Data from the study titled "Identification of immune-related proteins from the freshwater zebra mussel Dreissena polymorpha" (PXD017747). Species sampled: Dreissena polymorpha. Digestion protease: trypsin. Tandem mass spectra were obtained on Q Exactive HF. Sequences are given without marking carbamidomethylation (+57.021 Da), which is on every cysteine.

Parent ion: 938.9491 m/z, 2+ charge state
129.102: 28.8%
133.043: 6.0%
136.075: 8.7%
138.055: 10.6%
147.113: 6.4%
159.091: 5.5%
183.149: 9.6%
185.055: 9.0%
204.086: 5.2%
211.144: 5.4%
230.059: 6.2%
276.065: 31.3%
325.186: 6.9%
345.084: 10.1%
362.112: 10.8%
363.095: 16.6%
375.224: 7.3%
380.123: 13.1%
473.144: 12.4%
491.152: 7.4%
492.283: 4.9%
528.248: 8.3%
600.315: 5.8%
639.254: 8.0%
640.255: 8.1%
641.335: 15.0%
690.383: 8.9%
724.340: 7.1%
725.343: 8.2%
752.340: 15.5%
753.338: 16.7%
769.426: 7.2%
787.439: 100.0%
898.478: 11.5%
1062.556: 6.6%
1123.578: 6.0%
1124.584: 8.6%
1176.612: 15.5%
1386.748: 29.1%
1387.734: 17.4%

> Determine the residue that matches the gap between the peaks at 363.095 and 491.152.
A difference of 128.057 is observed; it matches glutamine (Q), residue mass 128.059.

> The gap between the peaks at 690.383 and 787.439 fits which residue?
For a gap of 97.056, the match is proline (P), with residue mass 97.053.

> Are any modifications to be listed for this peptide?
No modification to report.

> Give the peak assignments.
mz,ion
147.113,y1 +K
492.283,y4 +TMI
690.383,y6 +PT
787.439,y7 +P
1062.556,y9 +FQ
1176.612,y10 +N
1386.748,y12 +PI
276.065,b2 +CD
363.095,b3 +S
491.152,b4 +Q
129.102,y1-H2O
769.426,y7-H2O
898.478,y8-NH3
345.084,b3-H2O
473.144,b4-H2O
133.043,a1
183.149,internal-PI-CO
211.144,internal-PI
325.186,internal-PIN
528.248,internal-PPTTM
600.315,internal-PINFQ
641.335,internal-PPTTMI

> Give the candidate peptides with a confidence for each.
CDSQPINFQPPTTMIK
Posterior probability: 0.99

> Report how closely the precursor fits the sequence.
The calculated m/z equals 938.9502; accordingly, the error equals -1.2 ppm.

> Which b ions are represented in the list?
b2, b3 and b4.

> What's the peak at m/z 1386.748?
m/z 1386.748 is y12: the last 12 residues (PINFQPPTTMIK), charge 1+.

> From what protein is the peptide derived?
VWFD domain-containing protein (DPMN_105036, A0A9D4H8U5), residues 1877 to 1892.